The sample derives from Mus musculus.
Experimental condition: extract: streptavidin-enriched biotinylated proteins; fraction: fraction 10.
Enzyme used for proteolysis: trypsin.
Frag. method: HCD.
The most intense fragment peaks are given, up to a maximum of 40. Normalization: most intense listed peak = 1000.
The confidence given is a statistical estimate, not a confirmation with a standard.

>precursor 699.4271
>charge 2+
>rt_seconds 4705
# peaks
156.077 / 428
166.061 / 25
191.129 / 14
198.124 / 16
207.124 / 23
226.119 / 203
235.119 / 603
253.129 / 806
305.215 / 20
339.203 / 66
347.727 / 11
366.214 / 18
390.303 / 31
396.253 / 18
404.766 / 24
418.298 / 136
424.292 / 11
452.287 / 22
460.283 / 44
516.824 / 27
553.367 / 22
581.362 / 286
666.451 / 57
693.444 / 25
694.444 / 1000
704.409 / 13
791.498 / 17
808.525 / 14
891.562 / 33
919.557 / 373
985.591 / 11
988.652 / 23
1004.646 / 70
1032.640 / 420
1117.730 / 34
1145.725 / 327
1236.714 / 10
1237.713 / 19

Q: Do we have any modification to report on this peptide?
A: Yes: a TMTpro tag on the N-terminus.

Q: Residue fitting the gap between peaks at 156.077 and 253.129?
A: The spacing comes out at 97.052. That corresponds to proline (P), residue mass 97.053.

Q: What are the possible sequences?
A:
  (tmtpro)-LYLPQLIPH	0.99

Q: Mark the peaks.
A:
156.077  y(1) +H
253.129  y(2) +P
366.214  y(3) +I
704.409  y(6) +PQL
418.298  b(1) +(tmtpro)-L
581.362  b(2) +Y
694.444  b(3) +L
791.498  b(4) +P
919.557  b(5) +Q
1032.640  b(6) +L
1145.725  b(7) +I
235.119  y(2)-18
390.303  a(1)
553.367  a(2)
666.451  a(3)
891.562  a(5)
1004.646  a(6)
1117.730  a(7)
198.124  PQ-28 internal
226.119  PQ internal
339.203  LPQ internal
452.287  LPQL internal
305.215  tag ion

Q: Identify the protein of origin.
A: Serine/threonine-protein kinase mTOR (Mtor, Q9JLN9), residues 1069 to 1077.

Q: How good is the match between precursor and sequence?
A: Calculated m/z: 699.4274; error: -0.5 ppm.